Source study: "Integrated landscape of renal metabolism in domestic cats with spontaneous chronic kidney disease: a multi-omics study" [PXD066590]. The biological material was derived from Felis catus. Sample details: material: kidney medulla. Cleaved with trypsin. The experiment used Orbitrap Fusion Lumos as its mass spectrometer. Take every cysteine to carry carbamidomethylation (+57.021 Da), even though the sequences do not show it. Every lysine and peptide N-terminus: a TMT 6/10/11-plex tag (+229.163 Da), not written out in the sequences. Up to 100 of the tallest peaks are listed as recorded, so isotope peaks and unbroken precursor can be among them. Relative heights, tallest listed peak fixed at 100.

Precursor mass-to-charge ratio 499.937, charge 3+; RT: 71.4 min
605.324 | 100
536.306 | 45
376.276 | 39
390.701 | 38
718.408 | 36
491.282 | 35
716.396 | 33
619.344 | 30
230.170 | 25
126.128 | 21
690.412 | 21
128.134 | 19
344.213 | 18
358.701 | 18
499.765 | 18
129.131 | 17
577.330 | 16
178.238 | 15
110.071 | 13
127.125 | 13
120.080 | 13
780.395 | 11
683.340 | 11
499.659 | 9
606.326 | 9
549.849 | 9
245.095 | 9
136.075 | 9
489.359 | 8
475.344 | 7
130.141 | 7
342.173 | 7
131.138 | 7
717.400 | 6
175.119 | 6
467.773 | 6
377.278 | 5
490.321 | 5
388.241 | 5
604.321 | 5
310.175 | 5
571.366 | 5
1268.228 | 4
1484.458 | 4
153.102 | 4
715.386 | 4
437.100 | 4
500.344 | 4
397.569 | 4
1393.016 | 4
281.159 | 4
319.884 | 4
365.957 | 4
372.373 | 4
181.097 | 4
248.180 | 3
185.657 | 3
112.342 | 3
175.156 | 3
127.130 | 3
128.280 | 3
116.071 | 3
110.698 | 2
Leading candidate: NFNLPM(ox)CK
Confidence in the match: 99%
Modified residues: oxidation on M6
Elemental formula: C60[13C]8H110N14[15N]2O17S2
Calculated monoisotopic mass: 1496.7885 Da
Cleavages seen: 7 of 7
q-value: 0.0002
Protein: Succinyl-CoA:3-ketoacid-coenzyme A transferase (OXCT1, A0ABI7Z1F6)
Location: 229-236
Organism: Felis catus
Observed mass: 1496.789 Da
Order taken from the database: none
Fragment matches:
376.276,y(1)
536.306,y(2)
683.340,y(3)
342.173,y(3)++
780.395,y(4)
390.701,y(4)++
344.213,b(1)
491.282,b(2)
605.324,b(3)
718.408,b(4)
619.344,y(3)-CH4SO
310.175,y(3)-CH4SO++
716.396,y(4)-CH4SO
358.701,y(4)-CH4SO++
577.330,a(3)
690.412,a(4)
245.095,internal PM(ox)
120.080,immonium F
230.170,whole tag
126.128,reporter
127.125,reporter
127.130,reporter
128.134,reporter
129.131,reporter
130.141,reporter
131.138,reporter
377.278,y(1) isotope
606.326,b(3) isotope
717.400,y(4)-CH4SO isotope